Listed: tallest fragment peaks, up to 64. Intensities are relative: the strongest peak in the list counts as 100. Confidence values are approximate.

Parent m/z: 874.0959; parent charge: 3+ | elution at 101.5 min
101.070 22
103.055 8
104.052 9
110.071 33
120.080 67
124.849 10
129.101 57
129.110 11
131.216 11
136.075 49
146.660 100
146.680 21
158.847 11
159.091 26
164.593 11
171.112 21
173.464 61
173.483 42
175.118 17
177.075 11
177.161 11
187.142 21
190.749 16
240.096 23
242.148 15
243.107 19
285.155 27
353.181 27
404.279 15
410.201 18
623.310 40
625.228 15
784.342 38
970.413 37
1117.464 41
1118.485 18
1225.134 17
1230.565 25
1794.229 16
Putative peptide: [Gln->pyro-Glu]-QQIGNVVNQANLQLFWNMYNSR
Posterior probability: 90%
Modifications: cyclisation to pyroglutamate on the N-terminus | Calculated mass: 2619.2652 Da | Mass error: +0.2 ppm | Share of listed intensity explained: 41% | Backbone bonds with an ion: 8 of 21 | Protein: Protein NDRG4 (NDRG4, Q9ULP0) | Protein positions: 187-208 | Neutral mass: 2619.266 Da
Explained peaks:
m/z 101.070: immonium Q
m/z 104.052: immonium M
m/z 120.080: immonium F
m/z 136.075: immonium Y
m/z 159.091: immonium W
m/z 175.118: y1
m/z 240.096: b2
m/z 285.155: int IGN
m/z 353.181: b3
m/z 410.201: b4
m/z 623.310: b6
m/z 784.342: y6
m/z 970.413: y7
m/z 1230.565: y9

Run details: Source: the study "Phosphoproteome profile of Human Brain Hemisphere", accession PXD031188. The sample originates from Homo sapiens. Tissue lysis with protease/phosphatase inhibitors, DTT/iodoacetamide, trypsin digestion, desalting, TiO2 phosphopeptide enrichment; label-free LC-MS/MS on Orbitrap Fusion, MaxQuant analysis. The proteins were cleaved with trypsin. The peptide ions were fragmented by HCD; the mass spectrometer was Orbitrap Fusion.